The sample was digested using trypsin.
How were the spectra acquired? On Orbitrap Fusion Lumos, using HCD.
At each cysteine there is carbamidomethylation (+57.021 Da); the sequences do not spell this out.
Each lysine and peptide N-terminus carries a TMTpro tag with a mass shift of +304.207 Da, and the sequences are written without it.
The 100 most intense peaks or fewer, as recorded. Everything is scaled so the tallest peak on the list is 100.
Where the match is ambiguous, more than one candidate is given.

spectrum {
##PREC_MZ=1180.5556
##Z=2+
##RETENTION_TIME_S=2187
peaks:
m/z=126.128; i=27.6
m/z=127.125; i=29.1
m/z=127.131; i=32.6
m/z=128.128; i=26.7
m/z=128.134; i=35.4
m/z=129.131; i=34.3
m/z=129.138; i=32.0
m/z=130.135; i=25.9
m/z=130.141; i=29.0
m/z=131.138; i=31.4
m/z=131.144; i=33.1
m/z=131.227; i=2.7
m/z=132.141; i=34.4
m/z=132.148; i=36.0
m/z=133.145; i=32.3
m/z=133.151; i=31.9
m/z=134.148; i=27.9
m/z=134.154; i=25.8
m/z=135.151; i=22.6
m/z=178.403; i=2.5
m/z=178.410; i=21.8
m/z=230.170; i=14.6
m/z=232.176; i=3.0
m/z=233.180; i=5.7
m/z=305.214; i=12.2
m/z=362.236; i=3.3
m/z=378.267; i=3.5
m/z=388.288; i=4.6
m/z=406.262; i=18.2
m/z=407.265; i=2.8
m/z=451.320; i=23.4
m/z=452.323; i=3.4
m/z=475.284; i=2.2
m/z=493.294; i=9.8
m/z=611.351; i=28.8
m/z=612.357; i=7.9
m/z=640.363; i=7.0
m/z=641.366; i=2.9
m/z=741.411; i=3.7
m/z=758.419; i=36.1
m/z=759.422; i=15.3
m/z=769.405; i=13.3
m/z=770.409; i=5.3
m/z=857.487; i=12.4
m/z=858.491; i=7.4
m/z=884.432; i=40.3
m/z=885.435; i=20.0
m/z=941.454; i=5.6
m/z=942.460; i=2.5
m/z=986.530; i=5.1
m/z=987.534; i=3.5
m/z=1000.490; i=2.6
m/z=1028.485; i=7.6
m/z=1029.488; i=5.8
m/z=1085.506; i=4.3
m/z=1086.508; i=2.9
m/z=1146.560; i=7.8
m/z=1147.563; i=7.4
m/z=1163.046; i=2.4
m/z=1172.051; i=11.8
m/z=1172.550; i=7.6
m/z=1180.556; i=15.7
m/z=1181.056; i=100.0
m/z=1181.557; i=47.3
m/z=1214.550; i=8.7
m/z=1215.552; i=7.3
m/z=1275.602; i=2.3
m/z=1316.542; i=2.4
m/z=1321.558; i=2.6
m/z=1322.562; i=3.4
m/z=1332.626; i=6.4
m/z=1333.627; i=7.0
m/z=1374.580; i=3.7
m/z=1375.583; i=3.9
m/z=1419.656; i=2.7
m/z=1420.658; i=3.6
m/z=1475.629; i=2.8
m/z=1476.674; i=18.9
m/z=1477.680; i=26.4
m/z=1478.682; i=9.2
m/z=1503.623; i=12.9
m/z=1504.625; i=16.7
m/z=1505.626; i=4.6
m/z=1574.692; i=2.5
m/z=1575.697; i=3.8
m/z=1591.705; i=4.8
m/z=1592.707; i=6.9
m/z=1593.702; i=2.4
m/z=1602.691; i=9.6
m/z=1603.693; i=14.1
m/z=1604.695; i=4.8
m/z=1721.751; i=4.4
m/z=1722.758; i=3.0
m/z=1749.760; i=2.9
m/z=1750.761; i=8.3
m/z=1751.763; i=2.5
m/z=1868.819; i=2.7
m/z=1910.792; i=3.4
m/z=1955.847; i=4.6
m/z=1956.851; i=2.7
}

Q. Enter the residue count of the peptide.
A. Residue count: 15.

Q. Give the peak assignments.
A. 451.320 -> y1 +K, 611.351 -> y2 +C, 758.419 -> y3 +F, 857.487 -> y4 +V, 986.530 -> y5 +E, 1146.560 -> y6 +C, 1275.602 -> y7 +E, 1332.626 -> y8 +G, 1419.656 -> y9 +S, 1476.674 -> y10 +G, 1591.705 -> y11 +D, 406.262 -> b1 +T, 493.294 -> b2 +S, 640.363 -> b3 +F, 769.405 -> b4 +E, 884.432 -> b5 +D, 941.454 -> b6 +G, 1028.485 -> b7 +S, 1085.506 -> b8 +G, 1214.550 -> b9 +E, 1374.580 -> b10 +C, 1503.623 -> b11 +E, 1602.691 -> b12 +V, 1749.760 -> b13 +F, 1574.692 -> y11-NH3, 475.284 -> b2-H2O, 378.267 -> a1, 741.411 -> a4, 1000.490 -> a7, 1475.629 -> a11, 1172.051 -> p-NH3++, 1180.556 -> p++, 305.214 -> cleaved tag, 126.128 -> reporter ion, 127.125 -> reporter ion, 127.131 -> reporter ion, 128.128 -> reporter ion, 128.134 -> reporter ion, 129.131 -> reporter ion, 129.138 -> reporter ion, 130.135 -> reporter ion, 130.141 -> reporter ion, 131.138 -> reporter ion, 131.144 -> reporter ion, 132.141 -> reporter ion, 132.148 -> reporter ion, 133.145 -> reporter ion, 133.151 -> reporter ion, 134.148 -> reporter ion, 134.154 -> reporter ion, 135.151 -> reporter ion, 407.265 -> b1 isotope, 452.323 -> y1 isotope, 612.357 -> y2 isotope, 641.366 -> b3 isotope, 759.422 -> y3 isotope, 770.409 -> b4 isotope, 858.491 -> y4 isotope, 885.435 -> b5 isotope, 942.460 -> b6 isotope, 987.534 -> y5 isotope, 1029.488 -> b7 isotope, 1086.508 -> b8 isotope, 1147.563 -> y6 isotope, 1172.550 -> p-NH3++ isotope, 1215.552 -> b9 isotope, 1333.627 -> y8 isotope, 1375.583 -> b10 isotope, 1420.658 -> y9 isotope, 1477.680 -> y10 isotope, 1478.682 -> y10 2nd isotope, 1504.625 -> b11 isotope, 1505.626 -> b11 2nd isotope, 1575.697 -> y11-NH3 isotope, 1592.707 -> y11 isotope, 1593.702 -> y11 2nd isotope, 1603.693 -> b12 isotope, 1604.695 -> b12 2nd isotope

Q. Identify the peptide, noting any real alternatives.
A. TSFEDGSGECEVFCK
Reliability: 99%
Also possible: none

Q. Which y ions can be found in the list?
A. y1, y2, y3, y4, y5, y6, y7, y8, y9, y10 and y11.

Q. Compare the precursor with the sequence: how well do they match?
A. The m/z should be 1180.5551 in theory, so the error is +0.4 ppm.

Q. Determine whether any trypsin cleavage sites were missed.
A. Zero missed sites.

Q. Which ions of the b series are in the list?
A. b1, b2, b3, b4, b5, b6, b7, b8, b9, b10, b11, b12 and b13.